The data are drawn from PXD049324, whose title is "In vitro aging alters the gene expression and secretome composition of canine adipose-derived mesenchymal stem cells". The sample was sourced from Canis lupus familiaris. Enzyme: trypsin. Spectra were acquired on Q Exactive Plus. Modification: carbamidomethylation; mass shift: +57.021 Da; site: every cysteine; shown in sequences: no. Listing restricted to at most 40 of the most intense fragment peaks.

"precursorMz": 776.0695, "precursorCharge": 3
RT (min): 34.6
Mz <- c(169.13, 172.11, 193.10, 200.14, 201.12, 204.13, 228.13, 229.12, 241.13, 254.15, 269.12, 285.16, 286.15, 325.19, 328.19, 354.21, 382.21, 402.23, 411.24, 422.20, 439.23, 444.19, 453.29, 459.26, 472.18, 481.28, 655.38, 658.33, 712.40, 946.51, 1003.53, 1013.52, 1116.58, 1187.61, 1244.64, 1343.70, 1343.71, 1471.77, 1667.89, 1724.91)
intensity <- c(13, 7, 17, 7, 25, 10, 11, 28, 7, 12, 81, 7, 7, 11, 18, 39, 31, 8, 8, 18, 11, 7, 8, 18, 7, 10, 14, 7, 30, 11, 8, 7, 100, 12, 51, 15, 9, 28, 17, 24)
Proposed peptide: GYPGNIGPVGAVGAP(ox)GPHGPVGPTGK
Conf.: very likely
Chemical formula: C104H160N30O31 | Calculated monoisotopic mass: 2325.1866 Da | Mass error: +0.0 ppm | Share of listed intensity explained: 72% | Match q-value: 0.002 | From protein: Collagen alpha-2(I) chain (COL1A2, O46392) | Protein's organism: Canis lupus
Labelled peaks: {"a2": 193.10, "internal-NI-CO": 200.14, "y2": 204.13, "internal-NI": 228.13, "internal-GPV": 254.15, "internal-PGN": 269.12, "internal-GNI": 285.16, "internal-PVGA": 325.19, "internal-PGNI": 382.21, "y4": 402.23, "internal-PGNIG": 439.23, "y5": 459.26, "b5-NH3": 472.18, "internal-PVGAVG": 481.28, "y7": 655.38, "y8": 712.40, "y10": 946.51, "y11": 1003.53, "y12": 1116.58, "y13": 1187.61, "y14": 1244.64, "y15": 1343.71, "y17": 1471.77, "y19": 1667.89, "y20": 1724.91}